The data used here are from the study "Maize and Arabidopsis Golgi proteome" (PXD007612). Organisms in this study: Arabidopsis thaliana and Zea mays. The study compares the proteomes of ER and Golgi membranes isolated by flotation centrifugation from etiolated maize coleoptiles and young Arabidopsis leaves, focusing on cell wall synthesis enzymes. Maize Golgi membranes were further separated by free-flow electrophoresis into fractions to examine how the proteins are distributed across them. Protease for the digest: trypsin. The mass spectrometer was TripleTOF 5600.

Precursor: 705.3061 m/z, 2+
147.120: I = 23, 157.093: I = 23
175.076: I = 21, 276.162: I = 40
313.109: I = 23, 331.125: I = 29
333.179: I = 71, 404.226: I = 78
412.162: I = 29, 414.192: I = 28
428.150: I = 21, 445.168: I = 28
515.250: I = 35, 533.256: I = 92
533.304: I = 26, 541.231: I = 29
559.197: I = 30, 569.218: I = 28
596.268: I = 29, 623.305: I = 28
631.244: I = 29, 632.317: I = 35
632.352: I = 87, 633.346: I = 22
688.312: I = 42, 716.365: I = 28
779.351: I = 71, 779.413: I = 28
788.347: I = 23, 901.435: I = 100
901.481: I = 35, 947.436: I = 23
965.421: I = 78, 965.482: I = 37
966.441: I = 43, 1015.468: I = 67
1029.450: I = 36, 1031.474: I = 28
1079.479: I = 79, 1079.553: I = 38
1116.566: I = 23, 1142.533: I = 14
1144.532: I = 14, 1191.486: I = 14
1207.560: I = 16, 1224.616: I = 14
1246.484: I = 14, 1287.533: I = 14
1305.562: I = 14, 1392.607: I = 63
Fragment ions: 901.435 [y8-CH4SO], 533.256 [y5], 1079.479 [y9], 404.226 [y4], 965.421 [y8], 333.179 [y3], 779.351 [y7], 276.162 [y2], 515.250 [y5-H2O], 632.317 [y6], 331.125 [b3], 631.244 [b5], 445.168 [b4], 313.109 [b3-H2O], 947.436 [y8-H2O], 175.076 [a2], 428.150 [b4-NH3], 1207.560 [y10], 1246.484 [b11-NH3], 1305.562 [y11-NH3]
Candidate: SDQNWM[+15.9949]VEAGEK
Confidence: very high, 99%
Other candidates: -
Elemental formula: C58H88N16O23S | Calculated monoisotopic mass: 1408.5929 Da | Share of listed intensity explained: 49% | Backbone bonds with an ion: 9 of 11 | Neutral mass: 1408.598 Da | Residues the ladder does not order: S1-D2, E11-K12